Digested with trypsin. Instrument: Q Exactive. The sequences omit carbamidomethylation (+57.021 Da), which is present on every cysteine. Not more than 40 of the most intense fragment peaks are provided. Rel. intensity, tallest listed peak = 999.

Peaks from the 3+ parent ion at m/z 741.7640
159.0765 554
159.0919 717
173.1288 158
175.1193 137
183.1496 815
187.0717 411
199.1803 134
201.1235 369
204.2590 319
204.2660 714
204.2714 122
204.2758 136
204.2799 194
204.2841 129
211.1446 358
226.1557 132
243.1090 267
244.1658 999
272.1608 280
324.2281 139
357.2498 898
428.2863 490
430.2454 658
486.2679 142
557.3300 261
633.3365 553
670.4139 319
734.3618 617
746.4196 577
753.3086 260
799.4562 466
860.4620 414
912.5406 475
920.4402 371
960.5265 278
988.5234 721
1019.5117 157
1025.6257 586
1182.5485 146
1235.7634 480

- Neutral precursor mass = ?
  The value is 2222.270 Da, the product of (m/z − 1.00728) and 3.

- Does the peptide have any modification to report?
  No, none to report.

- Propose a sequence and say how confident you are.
  SREIFLNQPILLELEAPLK (prob. 0.95)

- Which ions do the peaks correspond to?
  357.2498 = y3, 183.1496 = internal PI-CO, 988.5234 = b8, 1025.6257 = y9, 746.4196 = b6, 633.3365 = b5, 428.2863 = y4, 1235.7634 = y11, 912.5406 = y8, 799.4562 = y7, 860.4620 = b7, 211.1446 = internal PI, 670.4139 = y6, 960.5265 = a8, 243.1090 = internal NQ, 557.3300 = y5, 486.2679 = b4, 324.2281 = internal PIL

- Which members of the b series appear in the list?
  b4, b5, b6, b7 and b8.

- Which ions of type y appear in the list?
  y3, y4, y5, y6, y7, y8, y9 and y11.

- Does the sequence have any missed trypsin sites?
  Yes, 1; the enzyme did not cut after R2.

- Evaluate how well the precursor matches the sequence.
  The calculated m/z equals 741.7631; accordingly, the error equals +1.2 ppm.